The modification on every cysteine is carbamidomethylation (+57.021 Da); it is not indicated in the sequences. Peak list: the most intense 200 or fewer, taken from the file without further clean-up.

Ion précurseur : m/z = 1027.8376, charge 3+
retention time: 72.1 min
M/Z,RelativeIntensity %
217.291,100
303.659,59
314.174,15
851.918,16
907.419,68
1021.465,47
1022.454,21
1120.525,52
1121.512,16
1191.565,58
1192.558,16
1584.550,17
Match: ALEVATTRPETMFGDTAVAVNPNDDRYK, 60%
Observed mass: 3080.491 Da
Peak labels:
907.419,y7
1191.565,y10
1120.525,y9
1021.465,y8
851.918,b16-H2O 2+
314.174,b3

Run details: organism=Streptococcus mutans serotype C. Sample details: material: cytoplasmic membrane; medium: Terleckyj defined medium; genotype: wild type. Digest: trypsin. Spectrometer: Q Exactive HF.